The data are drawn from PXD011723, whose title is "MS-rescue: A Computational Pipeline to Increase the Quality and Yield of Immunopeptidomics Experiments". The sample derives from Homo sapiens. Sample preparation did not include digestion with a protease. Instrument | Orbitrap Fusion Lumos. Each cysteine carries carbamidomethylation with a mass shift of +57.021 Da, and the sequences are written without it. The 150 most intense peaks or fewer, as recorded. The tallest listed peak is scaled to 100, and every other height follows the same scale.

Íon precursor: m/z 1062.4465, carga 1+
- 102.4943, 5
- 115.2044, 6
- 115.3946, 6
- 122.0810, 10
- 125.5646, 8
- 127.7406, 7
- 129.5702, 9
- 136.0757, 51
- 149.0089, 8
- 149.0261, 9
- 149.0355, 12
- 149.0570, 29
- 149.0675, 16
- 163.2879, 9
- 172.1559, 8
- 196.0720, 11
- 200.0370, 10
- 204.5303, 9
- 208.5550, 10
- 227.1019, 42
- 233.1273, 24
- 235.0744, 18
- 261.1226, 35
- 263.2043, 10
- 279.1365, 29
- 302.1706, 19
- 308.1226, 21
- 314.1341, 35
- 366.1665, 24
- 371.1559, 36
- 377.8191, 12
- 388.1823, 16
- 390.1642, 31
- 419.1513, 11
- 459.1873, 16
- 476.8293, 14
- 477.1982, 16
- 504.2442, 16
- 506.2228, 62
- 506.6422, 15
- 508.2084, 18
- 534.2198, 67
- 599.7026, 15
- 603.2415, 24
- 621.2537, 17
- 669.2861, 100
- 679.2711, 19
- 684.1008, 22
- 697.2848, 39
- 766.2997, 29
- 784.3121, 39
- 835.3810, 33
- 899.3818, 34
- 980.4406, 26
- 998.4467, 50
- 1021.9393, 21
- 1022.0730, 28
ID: YPESGYSM[+15.9949]L
Assignment confidence: very high, 99%
PTMs: oxidation on M8 | Chemical formula: C47H67N9O17S | Calculated monoisotopic mass: 1061.4376 Da | Matched intensity: 63% | Observed mass: 1061.439 Da | Residues whose order the peaks leave open: M8-L9
Peaks accounted for:
136.0757	imm(Y)
233.1273	a2
261.1226	b2
279.1365	y2
302.1706	y3-CH4SO
308.1226	int(SGY)
314.1341	int(PES)
366.1665	y3
371.1559	int(PESG)
390.1642	b3
459.1873	b4-H2O
477.1982	b4
506.2228	a5
534.2198	b5
621.2537	int(PESGYS)
669.2861	a6
679.2711	b6-H2O
697.2848	b6
766.2997	b7-H2O
784.3121	b7
835.3810	y8-CH4SO
899.3818	y8
998.4467	p-CH4SO